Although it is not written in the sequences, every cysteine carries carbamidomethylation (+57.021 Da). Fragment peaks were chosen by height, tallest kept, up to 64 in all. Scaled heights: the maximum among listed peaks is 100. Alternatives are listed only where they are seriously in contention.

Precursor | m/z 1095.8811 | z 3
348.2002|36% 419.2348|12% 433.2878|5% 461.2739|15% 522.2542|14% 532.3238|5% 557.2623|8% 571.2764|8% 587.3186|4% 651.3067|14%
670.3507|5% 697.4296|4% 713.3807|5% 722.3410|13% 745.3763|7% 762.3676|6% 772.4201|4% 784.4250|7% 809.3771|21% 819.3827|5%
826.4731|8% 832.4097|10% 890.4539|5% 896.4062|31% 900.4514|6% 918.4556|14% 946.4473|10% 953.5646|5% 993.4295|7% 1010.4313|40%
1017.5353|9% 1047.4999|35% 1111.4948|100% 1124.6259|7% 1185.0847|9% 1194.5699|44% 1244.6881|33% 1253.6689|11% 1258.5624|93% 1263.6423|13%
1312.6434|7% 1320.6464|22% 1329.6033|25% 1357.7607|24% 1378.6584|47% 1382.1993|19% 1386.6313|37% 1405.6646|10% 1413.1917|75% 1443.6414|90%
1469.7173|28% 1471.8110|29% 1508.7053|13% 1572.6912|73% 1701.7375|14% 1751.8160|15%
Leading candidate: YAILADDGVVKVLNLEEGGAFTNSSAEDM[Oxidation]LK (very strong)
Molecular formula: C143H229N35O51S; Monoisotopic mass: 3284.6122 Da; Intensity explained: 76%; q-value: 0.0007; Neutral mass: 3284.621 Da; Order taken from the database: Y1-I3, A5-D7, K11-V12, D28-K31
Peaks accounted for:
y4	522.2542
y5	651.3067
y6	722.3410
y7	809.3771
y8	896.4062
y9	1010.4313
y10	1111.4948
y11	1258.5624
y12	1329.6033
y13	1386.6313
y14	1443.6414
y15	1572.6912
y16	1701.7375
y27^2	1413.1917
y28^2	1469.7173
b4	461.2739
b7	762.3676
b8	819.3827
b9	918.4556
b10	1017.5353
b12	1244.6881
b13	1357.7607
b14	1471.8110
y7-CH4SO	745.3763
y8-CH4SO	832.4097
y9-CH4SO	946.4473
y9-NH3	993.4295
y10-CH4SO	1047.4999
y11-CH4SO	1194.5699
b9-H2O	900.4514
b15-NH3^2	784.4250

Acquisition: The sample was obtained from Arabidopsis thaliana. Enzyme used for proteolysis: trypsin. Instrument of acquisition: Q Exactive.